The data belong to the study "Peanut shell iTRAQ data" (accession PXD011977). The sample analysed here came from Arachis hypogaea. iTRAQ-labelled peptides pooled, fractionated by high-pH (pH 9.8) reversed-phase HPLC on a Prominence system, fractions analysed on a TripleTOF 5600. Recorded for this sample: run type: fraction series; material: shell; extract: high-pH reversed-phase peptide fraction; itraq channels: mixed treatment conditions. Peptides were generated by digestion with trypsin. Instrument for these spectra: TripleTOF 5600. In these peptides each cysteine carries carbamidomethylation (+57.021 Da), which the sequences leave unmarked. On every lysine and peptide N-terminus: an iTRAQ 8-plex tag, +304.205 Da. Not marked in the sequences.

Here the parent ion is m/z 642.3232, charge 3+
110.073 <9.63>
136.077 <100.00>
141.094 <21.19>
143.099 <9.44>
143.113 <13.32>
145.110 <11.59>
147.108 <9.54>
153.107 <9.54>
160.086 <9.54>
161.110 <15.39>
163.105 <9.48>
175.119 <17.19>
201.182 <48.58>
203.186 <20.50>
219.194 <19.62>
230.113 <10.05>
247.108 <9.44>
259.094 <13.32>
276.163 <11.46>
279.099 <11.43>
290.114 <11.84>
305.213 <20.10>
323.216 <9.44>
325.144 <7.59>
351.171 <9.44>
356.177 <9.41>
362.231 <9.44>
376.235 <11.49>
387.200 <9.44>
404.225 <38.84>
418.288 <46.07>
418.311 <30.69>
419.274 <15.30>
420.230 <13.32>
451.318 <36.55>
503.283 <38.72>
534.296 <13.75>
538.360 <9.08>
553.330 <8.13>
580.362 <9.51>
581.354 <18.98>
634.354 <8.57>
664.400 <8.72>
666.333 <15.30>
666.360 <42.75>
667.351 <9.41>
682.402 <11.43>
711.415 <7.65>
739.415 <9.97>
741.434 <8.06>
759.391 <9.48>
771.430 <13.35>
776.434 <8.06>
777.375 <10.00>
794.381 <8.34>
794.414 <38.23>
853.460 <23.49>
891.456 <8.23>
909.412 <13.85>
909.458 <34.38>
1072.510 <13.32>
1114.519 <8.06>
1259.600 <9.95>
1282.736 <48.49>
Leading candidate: LYTGNYDQYVQTR - confident, 99%
Explained intensity: 45% | Cleavages seen: 12 of 12 | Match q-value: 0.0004 | Order taken from the database: none
Ion assignments: 136.077 = Imm-Y, 418.288 = b1, 666.360 = y5, 404.225 = y3, 503.283 = y4, 794.414 = y6, 909.458 = y7, 853.460 = b5, 305.213 = tag ion, 581.354 = b2, 175.119 = y1, 1072.510 = y8, 276.163 = y2, 682.402 = b3, 777.375 = y6-NH3, 739.415 = b4, 1259.600 = b8, 387.200 = y3-NH3, 664.400 = b3-H2O, 1114.519 = b7-NH3